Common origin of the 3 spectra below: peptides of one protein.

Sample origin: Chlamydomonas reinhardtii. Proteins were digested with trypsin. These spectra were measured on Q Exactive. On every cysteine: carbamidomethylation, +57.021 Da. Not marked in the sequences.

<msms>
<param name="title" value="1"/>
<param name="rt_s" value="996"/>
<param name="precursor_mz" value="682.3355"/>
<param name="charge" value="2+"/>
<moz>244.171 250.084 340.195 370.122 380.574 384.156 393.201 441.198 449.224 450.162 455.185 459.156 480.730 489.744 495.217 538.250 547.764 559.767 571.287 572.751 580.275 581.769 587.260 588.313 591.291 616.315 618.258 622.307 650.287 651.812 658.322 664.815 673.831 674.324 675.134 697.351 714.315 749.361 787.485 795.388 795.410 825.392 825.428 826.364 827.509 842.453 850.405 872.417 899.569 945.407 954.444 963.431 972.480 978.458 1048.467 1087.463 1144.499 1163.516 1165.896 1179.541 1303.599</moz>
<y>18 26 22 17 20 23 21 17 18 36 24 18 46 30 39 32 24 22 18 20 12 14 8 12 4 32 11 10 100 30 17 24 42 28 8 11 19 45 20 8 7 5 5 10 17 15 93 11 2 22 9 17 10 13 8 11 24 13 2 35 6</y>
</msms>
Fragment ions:
* 650.287 = y5+
* 749.361 = y6+
* 850.405 = y7+
* 978.458 = y8+
* 489.744 = y8++
* 1179.541 = y10+
* 842.453 = b8+
* 480.730 = y8-H2O++
* 538.250 = y9-NH3++
* 581.769 = y10-NH3++
* 697.351 = b7-NH3+
* 954.444 = b9-NH3+
* 673.831 = parent-NH3++
Assignment: AISNQTVQESMR 0.99

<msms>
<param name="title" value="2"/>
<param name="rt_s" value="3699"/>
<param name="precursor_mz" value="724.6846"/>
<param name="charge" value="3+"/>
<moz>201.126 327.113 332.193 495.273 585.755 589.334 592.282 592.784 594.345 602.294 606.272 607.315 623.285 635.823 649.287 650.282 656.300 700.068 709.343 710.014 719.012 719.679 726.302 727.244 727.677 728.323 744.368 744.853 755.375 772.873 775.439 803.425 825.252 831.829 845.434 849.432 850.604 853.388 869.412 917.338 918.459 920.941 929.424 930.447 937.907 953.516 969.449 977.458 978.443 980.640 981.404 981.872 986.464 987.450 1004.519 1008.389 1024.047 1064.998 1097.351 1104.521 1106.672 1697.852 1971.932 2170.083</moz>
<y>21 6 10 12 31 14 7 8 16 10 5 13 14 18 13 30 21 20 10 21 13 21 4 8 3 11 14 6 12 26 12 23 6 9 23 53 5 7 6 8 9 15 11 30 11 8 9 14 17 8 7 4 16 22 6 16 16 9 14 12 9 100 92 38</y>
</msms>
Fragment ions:
* 589.334 = y5+
* 803.425 = y7+
* 918.459 = y8+
* 1104.521 = y10+
* 602.294 = y11++
* 744.368 = y13++
* 1697.852 = y15+
* 849.432 = y15++
* 1971.932 = y17+
* 986.464 = y17++
* 201.126 = b2+
* 969.449 = b8+
* 592.282 = b10++
* 920.941 = y16-NH3++
* 977.458 = y17-H2O++
* 719.012 = parent-NH3+++
* 495.273 = internal PIFH
* 594.345 = internal PIFHV
* 592.784 = b10++ M+1
Assignment: SLNCPIFHVN(deam)ADDVESVVR 0.99

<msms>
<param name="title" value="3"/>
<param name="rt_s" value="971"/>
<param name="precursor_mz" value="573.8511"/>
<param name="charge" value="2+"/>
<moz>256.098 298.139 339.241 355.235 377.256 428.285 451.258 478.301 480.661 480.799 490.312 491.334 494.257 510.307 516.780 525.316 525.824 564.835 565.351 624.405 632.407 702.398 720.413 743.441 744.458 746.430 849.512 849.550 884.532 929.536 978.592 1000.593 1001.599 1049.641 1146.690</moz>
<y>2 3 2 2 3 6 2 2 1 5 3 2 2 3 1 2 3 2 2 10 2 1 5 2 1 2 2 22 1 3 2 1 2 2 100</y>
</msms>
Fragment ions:
* 428.285 = y4+
* 624.405 = y6+
* 849.550 = y8+
* 978.592 = y9+
* 1049.641 = y10+
* 525.316 = y10++
* 298.139 = b3+
* 929.536 = b9+
* 480.799 = y9-H2O++
* 564.835 = parent-H2O++
* 1146.690 = parent+
* 478.301 = internal PVPLA
* 632.407 = internal PKPVPL
Assignment: PAEPKPVPLAK 0.99

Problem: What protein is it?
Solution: 2-oxoglutarate dehydrogenase, mitochondrial (CHLRE_12g537200v5, A0A2K3D581).

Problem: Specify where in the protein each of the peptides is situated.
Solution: PAEPKPVPLAK (39-49), AISNQTVQESMR (118-129), SLNCPIFHVNADDVESVVR (464-482).

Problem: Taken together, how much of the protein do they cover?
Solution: The protein has 1042 residues and they cover 42 of them (4%).